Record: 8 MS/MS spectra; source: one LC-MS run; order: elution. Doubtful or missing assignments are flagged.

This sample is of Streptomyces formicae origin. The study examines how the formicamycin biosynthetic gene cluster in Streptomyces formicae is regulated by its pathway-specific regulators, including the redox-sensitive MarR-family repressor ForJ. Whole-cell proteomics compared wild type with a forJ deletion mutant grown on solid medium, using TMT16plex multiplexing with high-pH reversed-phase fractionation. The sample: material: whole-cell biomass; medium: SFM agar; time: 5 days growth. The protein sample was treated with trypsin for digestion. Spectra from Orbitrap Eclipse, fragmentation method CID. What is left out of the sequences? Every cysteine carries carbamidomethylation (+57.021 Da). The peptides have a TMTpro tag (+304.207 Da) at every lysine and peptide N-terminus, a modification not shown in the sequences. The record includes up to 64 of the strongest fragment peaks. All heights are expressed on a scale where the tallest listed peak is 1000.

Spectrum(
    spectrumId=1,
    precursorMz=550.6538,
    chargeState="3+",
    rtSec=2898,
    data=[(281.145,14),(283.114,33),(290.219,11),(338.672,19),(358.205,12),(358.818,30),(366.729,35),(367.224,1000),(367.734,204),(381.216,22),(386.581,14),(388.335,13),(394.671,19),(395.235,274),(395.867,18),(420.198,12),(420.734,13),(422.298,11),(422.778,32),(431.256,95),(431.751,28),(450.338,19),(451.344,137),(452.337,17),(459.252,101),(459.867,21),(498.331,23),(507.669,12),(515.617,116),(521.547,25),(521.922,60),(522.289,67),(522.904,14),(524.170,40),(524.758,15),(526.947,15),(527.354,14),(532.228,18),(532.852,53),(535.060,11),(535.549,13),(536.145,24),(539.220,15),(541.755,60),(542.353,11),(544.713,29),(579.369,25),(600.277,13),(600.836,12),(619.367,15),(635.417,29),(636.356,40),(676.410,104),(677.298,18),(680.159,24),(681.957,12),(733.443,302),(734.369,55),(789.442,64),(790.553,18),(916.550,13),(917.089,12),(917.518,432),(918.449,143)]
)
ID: ADQGLQPGQK 0.90
What each peak is:
367.224  y4 2+
917.518  b6
733.443  y4
431.256  y5 2+
789.442  b5
431.751  y5 2+ M+1
579.369  y2
619.367  y3-NH3

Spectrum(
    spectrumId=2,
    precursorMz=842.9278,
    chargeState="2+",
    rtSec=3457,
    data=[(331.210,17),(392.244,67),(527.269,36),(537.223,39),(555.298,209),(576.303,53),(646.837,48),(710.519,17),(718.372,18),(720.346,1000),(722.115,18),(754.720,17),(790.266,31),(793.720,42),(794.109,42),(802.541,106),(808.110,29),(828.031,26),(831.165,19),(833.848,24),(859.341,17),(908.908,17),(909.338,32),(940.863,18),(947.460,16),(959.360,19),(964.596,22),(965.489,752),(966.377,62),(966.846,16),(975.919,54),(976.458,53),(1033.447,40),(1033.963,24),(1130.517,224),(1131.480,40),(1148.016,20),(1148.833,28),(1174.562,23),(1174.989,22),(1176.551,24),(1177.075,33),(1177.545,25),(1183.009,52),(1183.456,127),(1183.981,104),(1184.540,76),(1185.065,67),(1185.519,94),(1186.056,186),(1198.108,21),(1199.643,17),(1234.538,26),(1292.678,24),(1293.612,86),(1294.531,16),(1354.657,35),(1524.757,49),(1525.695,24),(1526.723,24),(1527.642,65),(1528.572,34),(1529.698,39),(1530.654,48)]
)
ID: SYPPTDPYEVGR 0.90
What each peak is:
720.346  y6
965.489  b6
1130.517  y10
555.298  b2
1293.612  y11
392.244  b1
1354.657  b9
331.210  y3
947.460  b6-H2O

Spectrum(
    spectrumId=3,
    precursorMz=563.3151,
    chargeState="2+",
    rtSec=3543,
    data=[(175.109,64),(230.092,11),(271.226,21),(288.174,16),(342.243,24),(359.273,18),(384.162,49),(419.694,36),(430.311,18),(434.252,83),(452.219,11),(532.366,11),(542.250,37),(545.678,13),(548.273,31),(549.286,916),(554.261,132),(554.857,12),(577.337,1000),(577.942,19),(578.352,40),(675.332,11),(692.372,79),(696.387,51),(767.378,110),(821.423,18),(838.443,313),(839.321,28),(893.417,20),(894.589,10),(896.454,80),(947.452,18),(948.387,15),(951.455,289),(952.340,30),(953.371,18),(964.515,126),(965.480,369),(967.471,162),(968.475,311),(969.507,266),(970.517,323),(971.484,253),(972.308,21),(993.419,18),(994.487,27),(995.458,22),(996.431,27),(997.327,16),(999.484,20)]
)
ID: EDFAAIR 0.95
What each peak is:
577.337  y5
549.286  b2
838.443  b5
767.378  b4
434.252  b1
692.372  y6
675.332  y6-NH3

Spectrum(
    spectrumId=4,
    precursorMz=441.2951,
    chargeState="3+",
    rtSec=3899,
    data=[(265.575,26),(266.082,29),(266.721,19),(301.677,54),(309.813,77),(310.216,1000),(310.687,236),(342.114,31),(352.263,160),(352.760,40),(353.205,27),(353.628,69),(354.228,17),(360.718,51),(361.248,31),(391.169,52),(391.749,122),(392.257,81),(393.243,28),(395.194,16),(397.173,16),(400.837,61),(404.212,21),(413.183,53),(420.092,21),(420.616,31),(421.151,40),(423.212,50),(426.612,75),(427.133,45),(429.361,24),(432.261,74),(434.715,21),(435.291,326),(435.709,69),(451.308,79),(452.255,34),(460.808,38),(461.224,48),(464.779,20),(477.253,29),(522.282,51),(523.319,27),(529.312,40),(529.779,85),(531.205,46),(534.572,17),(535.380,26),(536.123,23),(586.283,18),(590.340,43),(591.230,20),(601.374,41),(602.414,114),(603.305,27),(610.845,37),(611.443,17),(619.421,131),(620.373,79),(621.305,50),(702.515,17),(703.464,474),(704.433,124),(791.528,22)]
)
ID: IALTPAK 0.80 or another sequence or form 0.20
What each peak is:
310.216  y3 2+
703.464  b4
435.291  prec-H2O 3+
619.421  y3
602.414  b3
451.308  y1
360.718  y4 2+

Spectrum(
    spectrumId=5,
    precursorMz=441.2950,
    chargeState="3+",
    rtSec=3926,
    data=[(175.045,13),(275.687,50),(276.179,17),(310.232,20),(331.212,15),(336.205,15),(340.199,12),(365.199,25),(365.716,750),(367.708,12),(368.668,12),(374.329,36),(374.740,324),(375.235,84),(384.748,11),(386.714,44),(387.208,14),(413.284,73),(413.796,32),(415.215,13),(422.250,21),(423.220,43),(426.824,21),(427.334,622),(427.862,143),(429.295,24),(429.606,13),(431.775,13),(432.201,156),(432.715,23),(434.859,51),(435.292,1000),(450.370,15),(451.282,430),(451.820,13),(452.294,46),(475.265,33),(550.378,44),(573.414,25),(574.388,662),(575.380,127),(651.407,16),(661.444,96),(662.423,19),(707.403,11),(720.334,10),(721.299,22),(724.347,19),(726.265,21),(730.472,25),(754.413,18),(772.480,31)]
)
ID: IGVPTVK 0.85 or another sequence or form 0.15
What each peak is:
435.292  prec-H2O 3+
574.388  b3
374.740  y4 2+
375.235  y4 2+ M+1
275.687  y2 2+
550.378  y2
772.480  b5
730.472  y4-H2O
651.407  y3

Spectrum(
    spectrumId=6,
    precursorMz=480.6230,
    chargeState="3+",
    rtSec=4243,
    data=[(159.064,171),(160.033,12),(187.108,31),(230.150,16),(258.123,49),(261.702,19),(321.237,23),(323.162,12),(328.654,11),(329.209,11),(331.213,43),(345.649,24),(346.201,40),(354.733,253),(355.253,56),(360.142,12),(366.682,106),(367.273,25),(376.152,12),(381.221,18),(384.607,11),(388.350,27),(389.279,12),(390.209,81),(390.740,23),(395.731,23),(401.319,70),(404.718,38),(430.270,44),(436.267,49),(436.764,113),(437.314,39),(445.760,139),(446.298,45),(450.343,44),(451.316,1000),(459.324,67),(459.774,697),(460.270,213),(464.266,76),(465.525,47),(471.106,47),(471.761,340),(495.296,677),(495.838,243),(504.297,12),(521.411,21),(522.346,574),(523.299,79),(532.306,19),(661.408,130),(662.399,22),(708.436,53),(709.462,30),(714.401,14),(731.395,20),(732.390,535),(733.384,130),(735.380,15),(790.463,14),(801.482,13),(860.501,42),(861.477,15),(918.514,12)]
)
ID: NLEAWAK 0.98
What each peak is:
451.316  y1
522.346  y2
354.733  y3 2+
445.760  y5-H2O 2+
661.408  b3
708.436  y3
346.201  y3-NH3 2+
714.401  b4-H2O
918.514  b5

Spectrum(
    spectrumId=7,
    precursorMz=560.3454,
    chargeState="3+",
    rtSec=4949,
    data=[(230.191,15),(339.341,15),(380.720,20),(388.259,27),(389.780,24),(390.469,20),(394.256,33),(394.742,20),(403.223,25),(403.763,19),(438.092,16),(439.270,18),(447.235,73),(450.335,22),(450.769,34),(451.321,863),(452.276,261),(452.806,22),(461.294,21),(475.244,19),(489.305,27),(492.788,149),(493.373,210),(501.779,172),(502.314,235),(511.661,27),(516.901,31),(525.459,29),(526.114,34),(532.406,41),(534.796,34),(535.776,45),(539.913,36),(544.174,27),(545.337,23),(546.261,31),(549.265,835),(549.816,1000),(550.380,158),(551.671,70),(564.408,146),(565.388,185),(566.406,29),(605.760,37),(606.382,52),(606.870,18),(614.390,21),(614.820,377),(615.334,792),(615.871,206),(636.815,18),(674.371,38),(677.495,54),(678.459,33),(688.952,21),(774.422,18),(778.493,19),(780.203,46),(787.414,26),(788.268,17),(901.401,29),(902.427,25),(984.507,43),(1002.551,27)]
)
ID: DVPDGLTLIK 0.90
What each peak is:
451.321  y1
564.408  y2
677.495  y3
1002.551  b7
389.780  y4 2+

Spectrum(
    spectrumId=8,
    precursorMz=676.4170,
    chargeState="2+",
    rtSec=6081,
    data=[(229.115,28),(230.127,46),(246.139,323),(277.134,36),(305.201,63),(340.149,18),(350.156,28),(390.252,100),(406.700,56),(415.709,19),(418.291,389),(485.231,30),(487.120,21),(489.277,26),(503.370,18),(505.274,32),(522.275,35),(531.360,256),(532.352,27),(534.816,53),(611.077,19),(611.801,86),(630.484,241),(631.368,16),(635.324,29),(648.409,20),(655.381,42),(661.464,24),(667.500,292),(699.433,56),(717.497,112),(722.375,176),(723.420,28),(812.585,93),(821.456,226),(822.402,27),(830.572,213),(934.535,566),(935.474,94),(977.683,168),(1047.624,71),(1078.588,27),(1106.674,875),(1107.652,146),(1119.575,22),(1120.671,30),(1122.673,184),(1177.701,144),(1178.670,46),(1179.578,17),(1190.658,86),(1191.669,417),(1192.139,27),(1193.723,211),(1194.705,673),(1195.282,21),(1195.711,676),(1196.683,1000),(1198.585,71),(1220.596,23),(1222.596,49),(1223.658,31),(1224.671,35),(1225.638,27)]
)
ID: LLVSLFEAR 0.99
What each peak is:
1106.674  b7
934.535  y8
418.291  b1
821.456  y7
830.572  b5
722.375  y6
1177.701  b8
717.497  b4
812.585  b5-H2O
522.275  y4
503.370  a2